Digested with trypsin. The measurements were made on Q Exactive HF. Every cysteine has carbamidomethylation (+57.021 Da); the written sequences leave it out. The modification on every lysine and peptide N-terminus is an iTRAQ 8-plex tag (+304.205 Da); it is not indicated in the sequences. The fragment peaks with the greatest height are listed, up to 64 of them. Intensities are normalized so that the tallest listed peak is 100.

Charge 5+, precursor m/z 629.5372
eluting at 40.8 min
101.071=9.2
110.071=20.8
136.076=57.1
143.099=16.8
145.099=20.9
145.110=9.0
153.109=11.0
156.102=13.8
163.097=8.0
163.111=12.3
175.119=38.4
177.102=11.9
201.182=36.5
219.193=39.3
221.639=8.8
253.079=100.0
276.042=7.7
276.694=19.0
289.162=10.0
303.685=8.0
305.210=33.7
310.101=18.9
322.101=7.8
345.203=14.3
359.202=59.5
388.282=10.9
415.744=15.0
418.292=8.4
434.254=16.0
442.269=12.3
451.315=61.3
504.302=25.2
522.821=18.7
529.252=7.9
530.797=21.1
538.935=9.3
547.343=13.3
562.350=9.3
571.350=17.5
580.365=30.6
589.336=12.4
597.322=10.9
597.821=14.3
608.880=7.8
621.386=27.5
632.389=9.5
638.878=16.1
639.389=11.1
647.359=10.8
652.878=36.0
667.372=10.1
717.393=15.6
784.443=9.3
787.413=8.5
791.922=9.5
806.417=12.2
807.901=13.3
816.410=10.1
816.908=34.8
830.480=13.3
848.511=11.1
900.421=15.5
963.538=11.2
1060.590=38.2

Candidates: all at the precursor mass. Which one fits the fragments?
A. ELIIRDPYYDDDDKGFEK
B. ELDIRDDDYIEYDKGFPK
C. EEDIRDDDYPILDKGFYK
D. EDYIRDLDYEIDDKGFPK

Answer: A

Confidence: 99%
Fragment assignments:
451.315	y1
136.076	imm(Y)
652.878	b8^2+
305.210	whole tag
580.365	y2
522.821	b6^2+
571.350	b7^2+
434.254	b1
547.343	b2
806.417	b15^3+
791.922	b10^2+
784.443	y4
562.350	y2-H2O
787.413	b14^3+
608.880	y5^2+